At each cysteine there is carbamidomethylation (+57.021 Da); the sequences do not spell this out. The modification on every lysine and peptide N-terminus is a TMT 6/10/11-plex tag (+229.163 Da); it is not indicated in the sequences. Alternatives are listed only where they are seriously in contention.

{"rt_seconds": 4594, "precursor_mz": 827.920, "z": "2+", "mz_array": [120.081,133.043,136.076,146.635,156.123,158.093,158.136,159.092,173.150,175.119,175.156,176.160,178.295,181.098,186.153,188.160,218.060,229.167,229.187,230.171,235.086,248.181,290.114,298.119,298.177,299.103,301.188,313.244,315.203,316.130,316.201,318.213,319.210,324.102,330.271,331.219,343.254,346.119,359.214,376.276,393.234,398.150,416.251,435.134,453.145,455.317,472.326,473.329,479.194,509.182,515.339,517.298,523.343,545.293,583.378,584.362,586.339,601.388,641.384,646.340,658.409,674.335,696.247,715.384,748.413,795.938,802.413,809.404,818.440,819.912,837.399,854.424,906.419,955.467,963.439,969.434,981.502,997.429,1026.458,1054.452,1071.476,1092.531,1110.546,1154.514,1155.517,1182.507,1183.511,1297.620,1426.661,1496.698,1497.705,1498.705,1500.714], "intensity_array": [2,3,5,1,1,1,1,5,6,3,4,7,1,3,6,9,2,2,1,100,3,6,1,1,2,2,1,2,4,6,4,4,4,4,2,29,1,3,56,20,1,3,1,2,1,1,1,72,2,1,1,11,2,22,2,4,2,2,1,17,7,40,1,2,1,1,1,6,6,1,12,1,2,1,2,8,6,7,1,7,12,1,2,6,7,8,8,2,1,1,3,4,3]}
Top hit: EWEYCGQPK
How sure: confident
PTMs: only the fixed ones | Backbone bonds with an ion: 8 of 8 | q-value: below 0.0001 | Protein: Peptidyl-tRNA hydrolase 2, mitochondrial (Ptrh2, Q8R2Y8) | Location: 109-117 | Taxon: Mus musculus
Peak identities:
133.043,imm C(cam)
136.076,imm Y
159.092,imm W
218.060,int. CG
230.171,tag ion
298.119,int. WE-H2O
316.130,int. WE
324.102,int. YC
331.219,a1
346.119,int. CGQ
359.214,b1
376.276,y1
435.134,int. EYC-H2O
453.145,int. EYC
455.317,y2-H2O
473.329,y2
479.194,int. WEY
509.182,int. YCGQ
517.298,a2
545.293,b2
583.378,y3-H2O
584.362,y3-NH3
601.388,y3
641.384,y4-NH3
646.340,a3
658.409,y4
674.335,b3
809.404,a4
818.440,y5
837.399,b4
969.434,a5
981.502,y6
997.429,b5
1026.458,a6
1054.452,b6
1092.531,y7-H2O
1110.546,y7
1154.514,a7
1155.517,a7 13C
1182.507,b7
1183.511,b7 13C

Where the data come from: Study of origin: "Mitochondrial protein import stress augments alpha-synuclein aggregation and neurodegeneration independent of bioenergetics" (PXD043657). The sample is from Mus musculus. Sample details: material: spinal cord, Triton X-100 insoluble fraction; extract: 0.5% Triton X-100 insoluble fraction. Protease: trypsin. MS/MS acquired on Orbitrap Fusion Lumos.